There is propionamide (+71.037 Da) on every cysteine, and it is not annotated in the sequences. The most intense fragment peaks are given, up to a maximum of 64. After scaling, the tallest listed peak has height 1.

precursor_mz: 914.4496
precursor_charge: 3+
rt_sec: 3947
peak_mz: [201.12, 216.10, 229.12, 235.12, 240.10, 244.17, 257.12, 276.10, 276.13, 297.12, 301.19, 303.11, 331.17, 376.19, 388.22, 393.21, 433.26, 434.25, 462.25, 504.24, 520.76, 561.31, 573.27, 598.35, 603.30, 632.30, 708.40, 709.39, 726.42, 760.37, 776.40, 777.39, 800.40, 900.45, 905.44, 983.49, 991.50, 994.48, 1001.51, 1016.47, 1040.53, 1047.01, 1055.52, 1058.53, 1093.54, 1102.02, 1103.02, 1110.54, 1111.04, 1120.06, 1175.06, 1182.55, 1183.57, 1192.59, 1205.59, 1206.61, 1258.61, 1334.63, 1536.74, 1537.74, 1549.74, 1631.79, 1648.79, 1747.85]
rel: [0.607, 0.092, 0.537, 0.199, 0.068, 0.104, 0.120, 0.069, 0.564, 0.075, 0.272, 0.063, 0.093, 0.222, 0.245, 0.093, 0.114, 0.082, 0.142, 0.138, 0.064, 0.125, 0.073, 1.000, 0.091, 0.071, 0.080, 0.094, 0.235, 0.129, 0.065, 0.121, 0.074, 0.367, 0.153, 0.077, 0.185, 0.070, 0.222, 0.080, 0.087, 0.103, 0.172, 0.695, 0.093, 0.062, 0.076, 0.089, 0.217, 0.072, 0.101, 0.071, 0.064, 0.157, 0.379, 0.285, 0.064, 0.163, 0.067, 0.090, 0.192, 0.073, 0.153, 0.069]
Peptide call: DLFQQGAPHVVSQEFGTCQPLSGPK
Reliability: 99%
PTMs: only the fixed ones
Calculated monoisotopic mass: 2740.3279 Da
Mass error: -0.3 ppm
Cleavages seen: 18 of 24
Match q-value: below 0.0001
Organism: Bos taurus
Neutral mass: 2740.327 Da
Order not shown by the fragments: D1-L2, G6-A7, P8-H9, S12-Q13, P20-L21, P24-K25
Peak labels: 598.35 -> y(6), 1058.53 -> y(10), 201.12 -> a(2), 276.13 -> FQ internal, 229.12 -> b(2), 1205.59 -> y(11), 900.45 -> y(8), 301.19 -> y(3), 388.22 -> y(4), 726.42 -> y(7), 1001.51 -> y(9), 376.19 -> b(3), 1111.04 -> y(21)-NH3^2, 235.12 -> PH internal, 1549.74 -> y(14), 991.50 -> y(18)^2, 1055.52 -> y(20)^2, 1334.63 -> y(12), 1192.59 -> b(11), 1648.79 -> y(15), 504.24 -> b(4), 760.37 -> b(7), 257.12 -> QQ internal, 433.26 -> PHVV internal, 244.17 -> y(2), 1047.01 -> y(20)-NH3^2, 1175.06 -> y(22)-NH3^2, 709.39 -> y(7)-NH3, 1093.54 -> b(10), 216.10 -> SQ internal, 603.30 -> y(11)^2, 1537.74 -> b(14)+i, 1110.54 -> y(21)-H2O^2, 1040.53 -> y(10)-H2O, 708.40 -> y(7)-H2O, 983.49 -> y(9)-H2O, 1631.79 -> y(15)-NH3, 632.30 -> b(5), 994.48 -> b(9), 276.10 -> TC internal, 1747.85 -> y(16), 1536.74 -> b(14), 520.76 -> y(10)-H2O^2, 1183.57 -> y(22)^2, 303.11 -> CQ internal

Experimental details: Biological source: Bos taurus. Proteins were subjected to digestion with trypsin. Spectra were acquired on Q Exactive HF.